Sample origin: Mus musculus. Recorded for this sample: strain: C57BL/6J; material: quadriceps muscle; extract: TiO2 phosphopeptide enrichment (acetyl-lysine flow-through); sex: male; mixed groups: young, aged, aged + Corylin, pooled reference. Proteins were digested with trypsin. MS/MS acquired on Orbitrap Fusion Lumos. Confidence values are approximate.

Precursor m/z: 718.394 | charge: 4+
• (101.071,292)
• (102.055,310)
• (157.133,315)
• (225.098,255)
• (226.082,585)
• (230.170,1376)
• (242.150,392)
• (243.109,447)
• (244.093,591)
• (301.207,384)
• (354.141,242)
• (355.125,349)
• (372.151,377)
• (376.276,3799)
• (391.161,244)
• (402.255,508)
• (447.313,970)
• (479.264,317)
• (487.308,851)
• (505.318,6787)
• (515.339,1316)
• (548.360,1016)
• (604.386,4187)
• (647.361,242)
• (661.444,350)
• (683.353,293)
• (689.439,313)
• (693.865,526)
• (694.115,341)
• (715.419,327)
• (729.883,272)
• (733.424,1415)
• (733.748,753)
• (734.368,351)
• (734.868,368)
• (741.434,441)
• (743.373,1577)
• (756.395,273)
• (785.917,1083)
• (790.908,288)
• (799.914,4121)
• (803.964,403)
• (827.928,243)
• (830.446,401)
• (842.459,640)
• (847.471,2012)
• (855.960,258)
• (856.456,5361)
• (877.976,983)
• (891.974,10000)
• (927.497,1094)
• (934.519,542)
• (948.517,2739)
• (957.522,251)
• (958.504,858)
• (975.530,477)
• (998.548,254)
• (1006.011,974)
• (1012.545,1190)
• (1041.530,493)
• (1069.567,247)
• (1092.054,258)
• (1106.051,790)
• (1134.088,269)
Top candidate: (tmt)-ATLPEADGERQ(deam)SILAIQNEVEK(tmt)
Estimated probability: 95%
Cleavages seen: 15 of 21
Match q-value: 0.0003
Taxon: Mus musculus
Order taken from the database: P4-E5, A6-D7, G8-S12
Ions assigned: imm. Q 101.071, imm. E 102.055, NE-H2O internal 226.082, cleaved tag 230.170, IQ internal 242.150, QN internal 243.109, NE internal 244.093, b1+ 301.207, QNE-H2O internal 354.141, QNE internal 372.151, y1+ 376.276, b2+ 402.255, y6-H2O++ 479.264, y2-H2O+ 487.308, y2+ 505.318, b3+ 515.339, y3+ 604.386, y4-H2O+ 715.419, y4+ 733.424, b12-H2O++ 734.368, b12-H2O++ isotope 734.868, b5+ 741.434, b12++ 743.373, b13-H2O++ 790.908, b13++ 799.914, y5-NH3+ 830.446, y5+ 847.471, b14++ 856.456, b15++ 891.974, b7+ 927.497, b16++ 948.517, y6-H2O+ 957.522, y6-NH3+ 958.504, y6+ 975.530, b17++ 1012.545, b18++ 1069.567, b19++ 1134.088